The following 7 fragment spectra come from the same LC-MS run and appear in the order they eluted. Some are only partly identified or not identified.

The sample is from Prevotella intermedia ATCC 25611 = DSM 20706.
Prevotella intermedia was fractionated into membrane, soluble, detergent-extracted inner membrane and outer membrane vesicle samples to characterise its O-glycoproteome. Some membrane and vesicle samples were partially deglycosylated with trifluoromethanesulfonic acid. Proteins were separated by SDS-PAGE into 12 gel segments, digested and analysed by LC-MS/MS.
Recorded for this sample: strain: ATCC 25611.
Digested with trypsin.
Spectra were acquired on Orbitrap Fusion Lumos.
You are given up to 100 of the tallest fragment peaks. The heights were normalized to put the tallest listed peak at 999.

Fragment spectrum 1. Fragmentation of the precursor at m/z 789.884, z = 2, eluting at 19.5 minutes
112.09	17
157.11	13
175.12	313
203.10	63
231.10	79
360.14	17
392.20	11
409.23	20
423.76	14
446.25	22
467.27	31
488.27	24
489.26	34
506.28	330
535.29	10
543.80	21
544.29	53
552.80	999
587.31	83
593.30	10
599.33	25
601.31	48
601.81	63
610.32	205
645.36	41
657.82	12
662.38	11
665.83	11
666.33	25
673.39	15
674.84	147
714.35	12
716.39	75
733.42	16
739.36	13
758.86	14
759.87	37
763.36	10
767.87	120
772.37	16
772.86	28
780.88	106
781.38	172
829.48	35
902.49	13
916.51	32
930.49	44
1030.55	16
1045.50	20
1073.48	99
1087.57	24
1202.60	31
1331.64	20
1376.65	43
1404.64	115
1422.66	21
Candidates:
- TEEN(deam)GNSLARPPHR (firm, 99%)
PTMs: deamidation on N4 | Elemental formula: C64H103N23O24 | Explained intensity: 87% | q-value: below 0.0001
Fragment ions: 112.09 is immonium R-NH3, 157.11 is y1-H2O, 175.12 is y1, 203.10 is a2, 231.10 is b2, 360.14 is b3, 392.20 is y3-NH3, 409.23 is y3, 423.76 is y7²⁺, 467.27 is y8²⁺, 488.27 is y4-H2O, 489.26 is y4-NH3, 506.28 is y4, 543.80 is y10-H2O²⁺, 544.29 is y10-NH3²⁺, 552.80 is y10²⁺, 601.31 is y11-H2O²⁺, 601.81 is y11-NH3²⁺, 610.32 is y11²⁺, 645.36 is y5-NH3, 662.38 is y5, 665.83 is y12-H2O²⁺, 666.33 is y12-NH3²⁺, 674.84 is y12²⁺, 716.39 is y6-NH3, 733.42 is y6, 739.36 is y13²⁺, 780.88 is p-H2O²⁺, 781.38 is p-NH3²⁺, 829.48 is y7-NH3, 916.51 is y8-NH3, 1030.55 is y9-NH3, 1045.50 is a10, 1073.48 is b10, 1087.57 is y10-NH3, 1202.60 is y11-NH3, 1331.64 is y12-NH3, 1376.65 is a13, 1404.64 is b13

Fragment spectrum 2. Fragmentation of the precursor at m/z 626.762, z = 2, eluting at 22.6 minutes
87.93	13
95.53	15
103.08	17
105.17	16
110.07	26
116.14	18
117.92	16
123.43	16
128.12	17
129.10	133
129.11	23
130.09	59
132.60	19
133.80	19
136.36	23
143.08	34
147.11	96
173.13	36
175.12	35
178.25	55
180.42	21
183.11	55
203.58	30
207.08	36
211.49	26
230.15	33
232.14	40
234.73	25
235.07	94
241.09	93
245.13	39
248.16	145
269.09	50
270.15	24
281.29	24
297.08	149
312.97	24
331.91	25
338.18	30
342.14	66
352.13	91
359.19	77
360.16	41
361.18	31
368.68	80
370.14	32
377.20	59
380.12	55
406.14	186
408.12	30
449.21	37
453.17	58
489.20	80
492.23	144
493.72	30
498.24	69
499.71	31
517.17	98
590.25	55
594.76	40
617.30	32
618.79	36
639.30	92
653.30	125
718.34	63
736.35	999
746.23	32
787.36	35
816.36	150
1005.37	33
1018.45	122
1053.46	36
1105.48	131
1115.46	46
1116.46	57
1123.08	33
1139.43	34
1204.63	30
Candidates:
- M(ox)SNGQ(-nh3)PFDETK (tentative, 60%)
- M(ox)SN(-nh3)GQPFDETK (speculative, 15%)
Positional isomers that this scan does not fully resolve.
Fragment ions, taking the likeliest candidate: 129.10 is y1-H2O, 130.09 is y1-NH3, 147.11 is y1, 207.08 is a2, 230.15 is y2-H2O, 235.07 is b2, 245.13 is internal PF, 248.16 is y2, 342.14 is b4-CH4SO, 359.19 is y3-H2O, 360.16 is internal PFD, 368.68 is y6²⁺, 370.14 is internal SNGQ(-nh3), 377.20 is y3, 406.14 is b4, 453.17 is b5-CH4SO, 489.20 is internal PFDE, 492.23 is y4, 517.17 is b5, 590.25 is internal PFDET, 594.76 is p-CH4SO²⁺, 639.30 is y5, 718.34 is y6-H2O, 736.35 is y6, 1005.37 is b9, 1018.45 is y9, 1105.48 is y10

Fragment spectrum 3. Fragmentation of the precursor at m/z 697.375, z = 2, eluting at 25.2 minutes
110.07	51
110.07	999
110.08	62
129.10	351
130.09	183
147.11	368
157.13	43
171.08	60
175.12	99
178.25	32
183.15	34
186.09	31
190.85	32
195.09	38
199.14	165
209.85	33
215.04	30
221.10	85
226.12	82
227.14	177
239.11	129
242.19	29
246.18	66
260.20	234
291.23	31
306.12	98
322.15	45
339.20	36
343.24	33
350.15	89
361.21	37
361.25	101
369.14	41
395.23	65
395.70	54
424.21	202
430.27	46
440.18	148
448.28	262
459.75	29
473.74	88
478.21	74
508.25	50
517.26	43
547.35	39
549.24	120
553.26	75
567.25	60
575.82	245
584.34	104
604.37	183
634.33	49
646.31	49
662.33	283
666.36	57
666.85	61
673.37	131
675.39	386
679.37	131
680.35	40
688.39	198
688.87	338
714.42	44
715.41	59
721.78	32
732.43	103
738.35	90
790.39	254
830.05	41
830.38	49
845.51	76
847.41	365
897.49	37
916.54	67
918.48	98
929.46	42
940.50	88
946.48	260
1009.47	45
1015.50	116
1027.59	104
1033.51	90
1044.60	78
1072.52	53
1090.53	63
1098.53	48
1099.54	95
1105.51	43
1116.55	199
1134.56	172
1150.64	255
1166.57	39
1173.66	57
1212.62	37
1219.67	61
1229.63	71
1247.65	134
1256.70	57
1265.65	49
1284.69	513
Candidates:
- HTE(-h2o)QALQGVSTLK (tentative, 60%)
- HT(-h2o)EQALQGVSTLK (speculative, 25%)
Positional isomers that this scan does not fully resolve.
Fragment ions, taking the likeliest candidate: 110.07 is immonium H, 129.10 is y1-H2O, 130.09 is y1-NH3, 147.11 is y1, 186.09 is internal QG, 221.10 is b2-H2O, 239.11 is b2, 242.19 is y2-H2O, 260.20 is y2, 322.15 is a3, 343.24 is y3-H2O, 350.15 is b3, 361.25 is y3, 395.70 is b7²⁺, 424.21 is b8²⁺, 430.27 is y4-H2O, 448.28 is y4, 473.74 is b9²⁺, 478.21 is b4, 508.25 is b10-H2O²⁺, 517.26 is b10²⁺, 547.35 is y5, 549.24 is b5, 604.37 is y6, 634.33 is a6, 662.33 is b6, 714.42 is y7-H2O, 715.41 is y7-NH3, 732.43 is y7, 790.39 is b7, 830.38 is b8-NH3, 845.51 is y8, 847.41 is b8, 916.54 is y9, 918.48 is a9, 929.46 is b9-NH3, 946.48 is b9, 1015.50 is b10-H2O, 1027.59 is y10-NH3, 1033.51 is b10, 1044.60 is y10, 1116.55 is b11-H2O, 1134.56 is b11, 1229.63 is b12-H2O, 1247.65 is b12, 1256.70 is y12

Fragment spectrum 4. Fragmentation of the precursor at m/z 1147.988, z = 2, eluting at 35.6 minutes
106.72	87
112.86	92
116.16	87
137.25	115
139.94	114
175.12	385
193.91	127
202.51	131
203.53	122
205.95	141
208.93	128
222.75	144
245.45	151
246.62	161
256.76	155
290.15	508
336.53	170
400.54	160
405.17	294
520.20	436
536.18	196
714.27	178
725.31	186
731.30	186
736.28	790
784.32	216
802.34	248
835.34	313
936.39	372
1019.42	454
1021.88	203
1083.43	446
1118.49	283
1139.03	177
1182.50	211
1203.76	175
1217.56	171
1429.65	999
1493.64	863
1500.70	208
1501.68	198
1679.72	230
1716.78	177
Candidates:
- AANSGNTN(deam)APDVVM(ox)TVTDDDDR (fair, 80%)
- AANSGN(deam)TNAPDVVM(ox)TVTDDDDR (speculative, 10%)
- AAN(deam)SGNTNAPDVVM(ox)TVTDDDDR (speculative, 5%)
Positional isomers that this scan does not fully resolve.
Fragment ions, taking the likeliest candidate: 175.12 is y1, 290.15 is y2, 405.17 is y3, 520.20 is y4, 714.27 is b8-NH3, 731.30 is b8, 736.28 is y6, 784.32 is b9-H2O, 802.34 is b9, 835.34 is y7, 936.39 is y8, 1019.42 is y9-CH4SO, 1083.43 is y9, 1118.49 is y10-CH4SO, 1182.50 is y10, 1429.65 is y13-CH4SO, 1493.64 is y13, 1679.72 is y15

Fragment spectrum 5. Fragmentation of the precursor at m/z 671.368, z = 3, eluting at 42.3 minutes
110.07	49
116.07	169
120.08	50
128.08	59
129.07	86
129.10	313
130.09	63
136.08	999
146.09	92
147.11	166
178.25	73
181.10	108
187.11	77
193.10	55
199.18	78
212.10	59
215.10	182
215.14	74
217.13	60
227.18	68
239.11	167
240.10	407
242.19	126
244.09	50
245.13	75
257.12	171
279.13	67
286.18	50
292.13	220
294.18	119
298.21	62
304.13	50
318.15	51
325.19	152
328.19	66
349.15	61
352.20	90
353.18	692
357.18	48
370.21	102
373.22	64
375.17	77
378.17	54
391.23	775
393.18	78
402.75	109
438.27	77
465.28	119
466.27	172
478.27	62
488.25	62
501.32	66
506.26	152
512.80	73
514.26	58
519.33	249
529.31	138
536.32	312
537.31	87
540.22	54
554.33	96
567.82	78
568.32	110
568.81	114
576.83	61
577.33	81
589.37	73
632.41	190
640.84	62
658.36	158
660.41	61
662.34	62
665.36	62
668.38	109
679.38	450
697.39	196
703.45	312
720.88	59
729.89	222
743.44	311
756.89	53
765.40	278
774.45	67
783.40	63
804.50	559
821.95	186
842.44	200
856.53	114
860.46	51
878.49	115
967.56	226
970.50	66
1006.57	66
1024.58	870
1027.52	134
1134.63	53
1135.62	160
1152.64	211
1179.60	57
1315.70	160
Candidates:
- QQLLAE(me)YQGYTALKPFK (good, 90%)
PTMs: methylation on E6 | Elemental formula: C95H146N22O26 | Explained intensity: 80% | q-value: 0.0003
Fragment ions: 120.08 is immonium F, 129.10 is y1-H2O, 130.09 is y1-NH3, 136.08 is immonium Y, 147.11 is y1, 187.11 is internal AE(me)-CO, 199.18 is internal LL-CO, 215.10 is internal AE(me), 217.13 is internal PF-CO, 227.18 is internal LL, 239.11 is b2-H2O, 240.10 is b2-NH3, 242.19 is internal LK, 245.13 is internal PF, 257.12 is b2, 286.18 is internal TAL, 292.13 is internal YQ, 294.18 is y2, 298.21 is internal LLA, 328.19 is internal LAE(me), 349.15 is internal YQG, 352.20 is b3-H2O, 353.18 is b3-NH3, 370.21 is b3, 373.22 is y3-H2O, 378.17 is internal AE(me)Y, 391.23 is y3, 393.18 is internal GYTA, 402.75 is y7²⁺, 465.28 is b4-H2O, 466.27 is b4-NH3, 501.32 is y4-H2O, 512.80 is y9²⁺, 519.33 is y4, 536.32 is b5-H2O, 537.31 is b5-NH3, 554.33 is b5, 567.82 is y10-H2O²⁺, 568.32 is y10-NH3²⁺, 568.81 is y10-NH3²⁺ isotope, 576.83 is y10²⁺, 577.33 is y10²⁺ isotope, 632.41 is y5, 658.36 is y11²⁺, 665.36 is p-H2O³⁺, 679.38 is b6-H2O, 697.39 is b6, 703.45 is y6, 720.88 is y12-H2O²⁺, 729.89 is y12²⁺, 756.89 is y13-NH3²⁺, 765.40 is y13²⁺, 804.50 is y7, 821.95 is y14²⁺, 842.44 is b7-H2O, 878.49 is y15²⁺, 967.56 is y8, 970.50 is b8-H2O, 1006.57 is y9-H2O, 1024.58 is y9, 1027.52 is b9-H2O, 1134.63 is y10-H2O, 1135.62 is y10-NH3, 1152.64 is y10, 1315.70 is y11

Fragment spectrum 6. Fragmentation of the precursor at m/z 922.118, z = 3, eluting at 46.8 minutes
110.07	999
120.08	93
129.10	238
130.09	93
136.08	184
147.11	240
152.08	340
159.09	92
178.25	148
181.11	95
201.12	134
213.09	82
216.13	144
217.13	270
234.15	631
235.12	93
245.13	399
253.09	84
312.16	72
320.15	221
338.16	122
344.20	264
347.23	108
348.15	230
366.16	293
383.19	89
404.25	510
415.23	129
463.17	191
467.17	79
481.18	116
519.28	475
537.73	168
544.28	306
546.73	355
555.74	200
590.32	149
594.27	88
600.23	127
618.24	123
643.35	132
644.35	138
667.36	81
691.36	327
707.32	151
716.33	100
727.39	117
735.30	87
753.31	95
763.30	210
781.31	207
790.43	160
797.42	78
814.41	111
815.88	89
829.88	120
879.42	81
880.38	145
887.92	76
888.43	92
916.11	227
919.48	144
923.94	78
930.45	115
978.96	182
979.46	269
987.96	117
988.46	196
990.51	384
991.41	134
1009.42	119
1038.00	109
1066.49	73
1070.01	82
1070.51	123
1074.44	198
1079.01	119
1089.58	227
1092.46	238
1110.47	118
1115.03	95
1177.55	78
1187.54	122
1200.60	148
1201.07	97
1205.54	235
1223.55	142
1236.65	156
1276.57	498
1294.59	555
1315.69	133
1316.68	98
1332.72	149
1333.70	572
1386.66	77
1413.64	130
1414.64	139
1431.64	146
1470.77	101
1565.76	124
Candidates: unassigned

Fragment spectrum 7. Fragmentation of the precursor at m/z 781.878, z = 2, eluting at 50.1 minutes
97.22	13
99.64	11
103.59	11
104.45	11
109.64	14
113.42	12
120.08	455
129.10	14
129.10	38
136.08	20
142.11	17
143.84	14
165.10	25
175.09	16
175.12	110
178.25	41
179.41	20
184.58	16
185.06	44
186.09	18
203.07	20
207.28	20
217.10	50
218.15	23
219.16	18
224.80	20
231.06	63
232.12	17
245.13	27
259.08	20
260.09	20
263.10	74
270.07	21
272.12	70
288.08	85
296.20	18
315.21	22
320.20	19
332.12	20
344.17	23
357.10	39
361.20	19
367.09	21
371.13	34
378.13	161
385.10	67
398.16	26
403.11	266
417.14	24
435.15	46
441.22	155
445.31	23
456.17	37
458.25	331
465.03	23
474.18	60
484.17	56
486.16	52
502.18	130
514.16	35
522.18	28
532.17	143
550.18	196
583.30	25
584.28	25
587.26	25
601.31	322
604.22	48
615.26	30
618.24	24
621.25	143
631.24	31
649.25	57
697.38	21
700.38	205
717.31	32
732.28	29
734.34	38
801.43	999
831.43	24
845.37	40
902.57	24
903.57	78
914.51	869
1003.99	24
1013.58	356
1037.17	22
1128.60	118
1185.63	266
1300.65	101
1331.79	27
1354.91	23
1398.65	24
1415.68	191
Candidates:
- (cam)-TM(ox)EDVLPSANLGSR (speculative, 35%)
Fragment ions: 175.12 is y1, 245.13 is y2-NH3, 344.17 is y7-NH3²⁺, 417.14 is b3-H2O, 435.15 is b3, 532.17 is b4-H2O, 550.18 is b4, 621.25 is a5, 631.24 is b5-H2O, 649.25 is b5, 801.43 is y8, 914.51 is y9, 1013.58 is y10, 1128.60 is y11